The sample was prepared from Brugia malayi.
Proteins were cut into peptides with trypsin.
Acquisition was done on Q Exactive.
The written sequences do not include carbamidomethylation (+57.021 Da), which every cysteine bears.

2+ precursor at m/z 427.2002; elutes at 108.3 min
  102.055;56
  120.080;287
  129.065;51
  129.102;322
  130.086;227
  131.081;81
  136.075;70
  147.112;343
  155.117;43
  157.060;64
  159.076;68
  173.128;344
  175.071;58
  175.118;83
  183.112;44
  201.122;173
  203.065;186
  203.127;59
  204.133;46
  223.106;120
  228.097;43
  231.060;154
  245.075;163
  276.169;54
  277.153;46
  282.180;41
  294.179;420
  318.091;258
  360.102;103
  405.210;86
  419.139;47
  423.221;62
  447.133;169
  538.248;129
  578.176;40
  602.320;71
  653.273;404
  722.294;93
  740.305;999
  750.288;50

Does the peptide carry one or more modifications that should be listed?
No.

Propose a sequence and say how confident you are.
LSDDEFK [99%]

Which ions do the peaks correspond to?
imm. E: 102.055
imm. F: 120.080
y1-H2O: 129.102
y1-NH3: 130.086
y1: 147.112
a2: 173.128
internal SD-CO: 175.071
b2-H2O: 183.112
b2: 201.122
internal SD: 203.065
internal DD: 231.060
internal DE: 245.075
y2-H2O: 276.169
y2-NH3: 277.153
y2: 294.179
internal SDD: 318.091
internal DDE: 360.102
y3-H2O: 405.210
y3: 423.221
internal SDDE: 447.133
y4: 538.248
y5: 653.273
y6-H2O: 722.294
y6: 740.305

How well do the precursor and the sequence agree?
With a calculated m/z of 427.2005, the error comes to -0.8 ppm.

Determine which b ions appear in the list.
b2.

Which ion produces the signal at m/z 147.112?
It is y1 at m/z 147.112: the last residue (K), charge 1+.

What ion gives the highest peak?
The peak at m/z 740.305 is assigned to y6, which represents the last 6 residues (SDDEFK), charge 1+.